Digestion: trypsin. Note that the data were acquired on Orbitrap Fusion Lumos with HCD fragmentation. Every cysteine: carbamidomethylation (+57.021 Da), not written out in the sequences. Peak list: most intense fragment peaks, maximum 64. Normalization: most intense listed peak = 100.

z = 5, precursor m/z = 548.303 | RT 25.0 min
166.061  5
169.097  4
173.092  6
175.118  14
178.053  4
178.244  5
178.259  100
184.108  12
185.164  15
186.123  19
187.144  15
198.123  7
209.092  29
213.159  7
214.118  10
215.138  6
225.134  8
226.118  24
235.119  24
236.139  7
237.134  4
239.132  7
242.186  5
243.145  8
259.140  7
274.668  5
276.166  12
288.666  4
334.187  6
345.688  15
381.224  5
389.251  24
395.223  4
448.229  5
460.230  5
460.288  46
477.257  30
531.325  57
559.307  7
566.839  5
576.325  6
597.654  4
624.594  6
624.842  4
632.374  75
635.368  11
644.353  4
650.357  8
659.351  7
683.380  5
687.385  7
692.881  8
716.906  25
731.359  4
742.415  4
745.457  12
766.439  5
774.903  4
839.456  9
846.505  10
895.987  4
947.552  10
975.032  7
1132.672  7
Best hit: NKPHVNVGTIGHVDHGKTTLTAALTR (99%)
Modified residues: none | Cleavages seen: 20 of 25 | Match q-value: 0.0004 | Measured neutral mass: 2736.479 Da
What each peak is:
166.061  5 ?
169.097  4 ?
173.092  6 TA internal
175.118  14 y1
178.053  4 ?
178.244  5 ?
178.259  100 ?
184.108  12 ?
185.164  15 ?
186.123  19 y3-H2O++
187.144  15 TI-CO internal
198.123  7 ?
209.092  29 ?
213.159  7 ?
214.118  10 VN internal
215.138  6 TI internal
225.134  8 b2-H2O
226.118  24 b2-NH3
235.119  24 PH internal
236.139  7 ?
237.134  4 HV internal
239.132  7 b4++
242.186  5 ?
243.145  8 b2
259.140  7 y2-NH3
274.668  5 ?
276.166  12 y2
288.666  4 b5++
334.187  6 PHV internal
345.688  15 b6++
381.224  5 ?
389.251  24 y3
395.223  4 b7++
448.229  5 PHVN internal
460.230  5 b4-NH3
460.288  46 y4
477.257  30 b4
531.325  57 y5
559.307  7 b11++
566.839  5 y11++
576.325  6 b5
597.654  4 b17+++
624.594  6 ?
624.842  4 ?
632.374  75 y6
635.368  11 y12++
644.353  4 ?
650.357  8 y19+++
659.351  7 ?
683.380  5 y20+++
687.385  7 ?
692.881  8 y13++
716.906  25 ?
731.359  4 ?
742.415  4 y14++
745.457  12 y7
766.439  5 ?
774.903  4 ?
839.456  9 y16++
846.505  10 y8
895.987  4 ?
947.552  10 y9
975.032  7 y19++
1132.672  7 y11